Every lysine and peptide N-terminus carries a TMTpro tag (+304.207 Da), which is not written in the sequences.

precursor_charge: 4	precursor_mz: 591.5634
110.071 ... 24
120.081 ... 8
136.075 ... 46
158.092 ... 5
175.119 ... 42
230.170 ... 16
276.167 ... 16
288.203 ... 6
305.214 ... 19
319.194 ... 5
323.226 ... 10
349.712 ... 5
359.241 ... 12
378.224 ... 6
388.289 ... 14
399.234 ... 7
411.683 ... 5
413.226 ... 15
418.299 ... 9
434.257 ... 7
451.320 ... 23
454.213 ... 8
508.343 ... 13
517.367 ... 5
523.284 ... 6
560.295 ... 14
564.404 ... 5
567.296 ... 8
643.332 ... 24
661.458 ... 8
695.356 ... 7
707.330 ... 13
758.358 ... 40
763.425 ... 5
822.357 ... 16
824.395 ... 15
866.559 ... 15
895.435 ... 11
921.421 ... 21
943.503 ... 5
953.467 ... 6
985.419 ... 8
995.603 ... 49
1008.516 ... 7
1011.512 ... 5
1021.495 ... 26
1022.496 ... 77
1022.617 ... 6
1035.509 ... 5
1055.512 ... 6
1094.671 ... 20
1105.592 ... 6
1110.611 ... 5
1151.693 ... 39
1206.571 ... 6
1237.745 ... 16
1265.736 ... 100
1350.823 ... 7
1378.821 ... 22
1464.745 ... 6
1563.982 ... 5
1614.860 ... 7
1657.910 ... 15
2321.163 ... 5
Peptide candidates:
#1 EKEVGNLYDM(ox)FHTR: 99%
Modified residues: oxidation on M10 | Elemental formula: C92[13C]14H165N23[15N]4O31S | Precursor mass error: +0.4 ppm | Matched intensity: 60% | Backbone bonds with an ion: 13 of 13 | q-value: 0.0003 | From protein: Deoxynucleoside triphosphate triphosphohydrolase SAMHD1 (Samhd1, Q60710) | Organism: Mus musculus | Neutral mass: 2362.224 Da | Residues whose order the peaks leave open: none
What each peak is: 110.071 imm H, 120.081 imm F, 136.075 imm Y, 158.092 y1-NH3, 175.119 y1, 276.167 y2, 305.214 intact tag, 411.683 y6^2, 413.226 y3, 434.257 b1, 560.295 y4, 643.332 y5-CH4SO, 707.330 y5, 758.358 y6-CH4SO, 822.357 y6, 866.559 b2, 921.421 y7-CH4SO, 985.419 y7, 995.603 b3, 1094.671 b4, 1151.693 b5, 1237.745 a6, 1265.736 b6, 1350.823 a7, 1378.821 b7

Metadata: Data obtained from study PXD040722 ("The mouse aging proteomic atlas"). Source organism: Mus musculus. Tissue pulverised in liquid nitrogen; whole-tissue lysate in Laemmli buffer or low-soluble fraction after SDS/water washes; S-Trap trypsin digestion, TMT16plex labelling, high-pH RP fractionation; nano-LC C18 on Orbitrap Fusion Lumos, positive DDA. Experimental condition: strain: C57BL/6J; genotype: wild type; mixed in run: ages 6, 15, 24 and 30 months. Proteins were proteolysed with trypsin. The instrument used was Orbitrap Fusion Lumos.